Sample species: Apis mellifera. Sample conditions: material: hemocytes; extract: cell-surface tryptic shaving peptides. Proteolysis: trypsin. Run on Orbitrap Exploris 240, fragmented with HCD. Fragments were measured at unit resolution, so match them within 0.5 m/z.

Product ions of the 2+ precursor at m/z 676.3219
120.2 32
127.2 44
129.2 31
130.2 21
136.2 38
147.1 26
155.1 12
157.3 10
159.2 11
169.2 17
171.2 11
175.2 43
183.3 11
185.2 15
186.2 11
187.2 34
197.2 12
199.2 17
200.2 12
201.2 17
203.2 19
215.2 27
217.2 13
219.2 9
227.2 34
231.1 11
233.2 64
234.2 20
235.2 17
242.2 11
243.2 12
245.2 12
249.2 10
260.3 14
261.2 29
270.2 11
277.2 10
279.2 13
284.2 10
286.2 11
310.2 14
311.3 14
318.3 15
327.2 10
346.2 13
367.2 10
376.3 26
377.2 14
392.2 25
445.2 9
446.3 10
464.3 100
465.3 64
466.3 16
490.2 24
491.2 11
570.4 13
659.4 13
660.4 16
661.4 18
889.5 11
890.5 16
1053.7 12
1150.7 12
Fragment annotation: 147.1 is y1 +K | 310.2 is y2 +Y | 367.2 is y3 +G | 464.3 is y4 +P | 660.4 is y6 +PV | 889.5 is y8 +DN | 203.2 is b2 +AM | 129.2 is y1-H2O | 185.2 is b2-H2O | 445.2 is b4-H2O | 175.2 is a2 | 136.2 is Imm-Y
Possible peptides:
- AMPYDNPVPGYK [99%]
Molecular formula: C62H90N14O18S; Precursor mass error: +1.1 ppm; Explained intensity: 26%; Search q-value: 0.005; Protein: Alpha-1,4 glucan phosphorylase (409267, A0A7M7GQ45); Residues: 224-235; Organism: Apis mellifera; Neutral mass: 1350.629 Da; Residues the ladder does not order: A1-M2, P3-Y4, D5-N6, P7-V8